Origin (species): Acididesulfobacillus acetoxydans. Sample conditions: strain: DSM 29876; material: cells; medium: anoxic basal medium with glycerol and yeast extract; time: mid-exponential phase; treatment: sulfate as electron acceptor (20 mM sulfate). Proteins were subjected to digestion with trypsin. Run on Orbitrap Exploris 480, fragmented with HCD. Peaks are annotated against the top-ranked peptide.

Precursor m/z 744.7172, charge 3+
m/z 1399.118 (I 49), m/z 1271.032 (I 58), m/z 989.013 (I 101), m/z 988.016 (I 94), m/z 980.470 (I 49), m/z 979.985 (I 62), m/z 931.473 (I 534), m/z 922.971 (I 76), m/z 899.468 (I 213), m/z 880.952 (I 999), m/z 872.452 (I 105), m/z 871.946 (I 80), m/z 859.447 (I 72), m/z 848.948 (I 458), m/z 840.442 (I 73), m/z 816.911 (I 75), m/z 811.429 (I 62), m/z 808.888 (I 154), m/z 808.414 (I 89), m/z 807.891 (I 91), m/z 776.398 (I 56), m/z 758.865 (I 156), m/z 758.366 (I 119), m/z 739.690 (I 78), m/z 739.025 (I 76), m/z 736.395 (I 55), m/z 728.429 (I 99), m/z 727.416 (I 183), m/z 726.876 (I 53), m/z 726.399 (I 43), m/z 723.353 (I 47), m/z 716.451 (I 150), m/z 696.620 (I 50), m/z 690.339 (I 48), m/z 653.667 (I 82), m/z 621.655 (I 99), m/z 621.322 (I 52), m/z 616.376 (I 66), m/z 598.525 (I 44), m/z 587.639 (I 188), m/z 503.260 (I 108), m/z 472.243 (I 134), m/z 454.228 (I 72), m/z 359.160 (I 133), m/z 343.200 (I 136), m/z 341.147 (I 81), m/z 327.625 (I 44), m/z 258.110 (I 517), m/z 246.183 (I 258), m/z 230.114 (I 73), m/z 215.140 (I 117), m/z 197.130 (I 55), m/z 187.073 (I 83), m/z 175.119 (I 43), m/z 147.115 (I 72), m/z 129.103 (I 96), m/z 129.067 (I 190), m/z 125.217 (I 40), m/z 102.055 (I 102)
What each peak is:
102.055  E immonium
129.067  b2
129.103  y1-H2O
147.115  y1
187.073  internal GE
197.130  internal IT-H2O
215.140  internal IT
230.114  a3
246.183  y2
258.110  b3
343.200  y3-H2O
472.243  b5
848.948  y15-CH4SO 2+
871.946  y15-H2O 2+
872.452  y15-H2O 2+ M+1
880.952  y15 2+
922.971  y16-NH3 2+
931.473  y16 2+
988.016  y17 2+
Shortlist:
#1 AGEITPEM[+15.9949]ETVAKRENVDVK (confidence 90%)
PTMs: oxidation on M8
Explained intensity: 55%
Bonds covered: 6 of 19
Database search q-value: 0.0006
From protein: Phosphomethylpyrimidine synthase (DEACI_0775, A0A8S0Y1Z0)
Measured neutral mass: 2231.130 Da